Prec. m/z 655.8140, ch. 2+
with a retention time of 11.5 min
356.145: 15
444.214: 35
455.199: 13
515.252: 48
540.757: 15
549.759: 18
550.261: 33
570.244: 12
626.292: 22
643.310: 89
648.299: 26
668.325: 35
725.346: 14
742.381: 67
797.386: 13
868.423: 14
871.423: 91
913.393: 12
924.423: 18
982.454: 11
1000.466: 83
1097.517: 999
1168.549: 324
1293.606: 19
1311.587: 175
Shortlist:
1) AAAPEEVQAGPDR (99%)
Error: -9.8 ppm
Matched intensity: 84%
Bond coverage: 8 of 12
Protein: SsDNA binding protein (PDIGIT_LOCUS6390, A0A9W4XUH8)
Location: 36-48
Organism: Periconia digitata
Neutral mass: 1309.613 Da
Specificity: one end was not made by the enzyme
Residues whose order the peaks leave open: G10-R13
Peak assignments:
- internal-PEE, 356.145
- y4, 444.214
- y5, 515.252
- y10-NH3^2, 540.757
- y6-NH3, 626.292
- y6, 643.310
- b7, 668.325
- y7-NH3, 725.346
- y7, 742.381
- y8, 871.423
- y9-H2O, 982.454
- y9, 1000.466
- y10, 1097.517
- y11, 1168.549

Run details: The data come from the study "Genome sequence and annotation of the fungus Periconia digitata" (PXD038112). This one is from Periconia digitata. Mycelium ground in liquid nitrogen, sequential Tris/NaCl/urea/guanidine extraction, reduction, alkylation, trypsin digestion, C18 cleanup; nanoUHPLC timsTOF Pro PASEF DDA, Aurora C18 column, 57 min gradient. Sample conditions: strain: Y3 (CNCM I-4278); material: mycelium. The proteins underwent trypsin digestion. Instrument | timsTOF Pro.